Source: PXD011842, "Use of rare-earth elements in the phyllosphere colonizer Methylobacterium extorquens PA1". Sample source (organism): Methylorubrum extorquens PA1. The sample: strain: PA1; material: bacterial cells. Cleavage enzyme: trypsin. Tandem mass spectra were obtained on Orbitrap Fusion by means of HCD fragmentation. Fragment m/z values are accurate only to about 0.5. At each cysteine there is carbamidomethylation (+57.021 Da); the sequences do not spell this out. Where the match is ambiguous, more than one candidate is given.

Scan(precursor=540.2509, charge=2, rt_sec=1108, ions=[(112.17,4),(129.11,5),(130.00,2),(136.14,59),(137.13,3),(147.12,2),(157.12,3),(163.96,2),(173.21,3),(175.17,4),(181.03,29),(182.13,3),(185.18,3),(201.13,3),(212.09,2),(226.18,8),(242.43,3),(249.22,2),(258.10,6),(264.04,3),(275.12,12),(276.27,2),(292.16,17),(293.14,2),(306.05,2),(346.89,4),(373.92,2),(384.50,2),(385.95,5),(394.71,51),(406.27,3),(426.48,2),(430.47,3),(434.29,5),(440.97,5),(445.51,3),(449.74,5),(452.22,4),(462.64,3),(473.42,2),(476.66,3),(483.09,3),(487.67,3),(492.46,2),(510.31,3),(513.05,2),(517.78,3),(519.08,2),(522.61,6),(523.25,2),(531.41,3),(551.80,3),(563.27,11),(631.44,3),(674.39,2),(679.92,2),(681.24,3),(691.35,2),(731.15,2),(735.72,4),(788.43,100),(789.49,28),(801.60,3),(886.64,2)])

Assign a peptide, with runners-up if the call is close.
{"YQPQEQMR": "99%"}

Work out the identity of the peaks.
y1-H2O 157.12
y1 175.17
b2-NH3 275.12
b2 292.16
y6 2+ 394.71
y3 434.29
y4 563.27
y5-NH3 674.39
y5 691.35
y6 788.43
y6 isotope 789.49

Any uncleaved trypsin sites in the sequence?
There are none.

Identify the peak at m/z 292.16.
m/z 292.16 is labelled b2, which refers to the first 2 residues (YQ), charge 1+.

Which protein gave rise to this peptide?
Putative ubiquinone biosynthesis protein (TK0001_4667, A0A2N9AVB1), residues 201 to 208; the same sequence is also encoded elsewhere (other genes: 2).

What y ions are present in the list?
y1, y3, y4, y5 and y6.